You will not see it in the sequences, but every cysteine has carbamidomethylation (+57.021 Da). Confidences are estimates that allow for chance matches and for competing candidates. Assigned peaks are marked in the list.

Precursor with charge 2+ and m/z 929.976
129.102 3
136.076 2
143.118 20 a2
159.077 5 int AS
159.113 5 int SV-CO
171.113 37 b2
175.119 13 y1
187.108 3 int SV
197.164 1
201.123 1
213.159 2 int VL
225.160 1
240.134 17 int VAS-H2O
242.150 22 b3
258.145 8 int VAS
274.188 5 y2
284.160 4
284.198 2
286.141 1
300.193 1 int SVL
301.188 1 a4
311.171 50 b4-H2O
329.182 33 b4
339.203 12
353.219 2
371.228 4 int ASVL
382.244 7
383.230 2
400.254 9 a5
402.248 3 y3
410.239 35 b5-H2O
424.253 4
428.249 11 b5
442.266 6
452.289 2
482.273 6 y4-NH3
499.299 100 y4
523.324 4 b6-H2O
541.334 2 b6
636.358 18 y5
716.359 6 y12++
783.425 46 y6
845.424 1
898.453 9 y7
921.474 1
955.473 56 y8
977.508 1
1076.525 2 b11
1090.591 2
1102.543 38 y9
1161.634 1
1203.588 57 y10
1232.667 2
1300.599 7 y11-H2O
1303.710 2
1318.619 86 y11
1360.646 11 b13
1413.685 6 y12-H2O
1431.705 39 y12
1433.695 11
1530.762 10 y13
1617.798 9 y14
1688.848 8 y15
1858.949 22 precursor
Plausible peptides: {"AVASVLDTFGDFHPQVR": "99%"}
Mods: none

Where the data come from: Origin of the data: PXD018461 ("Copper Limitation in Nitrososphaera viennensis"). The material is from Nitrososphaera viennensis EN76. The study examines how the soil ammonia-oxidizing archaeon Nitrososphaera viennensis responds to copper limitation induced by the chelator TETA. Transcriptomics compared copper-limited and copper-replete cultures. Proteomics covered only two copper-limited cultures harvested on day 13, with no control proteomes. The sample: strain: EN76; material: cells; treatment: copper limitation (TETA chelator); time: 13 days; extract: TRIzol protein extract. Proteins were cut into peptides with trypsin. The measurements were made on Q Exactive Plus. The peak lists were processed by MaxQuant, which moves fragments of known charge to their 1+ m/z.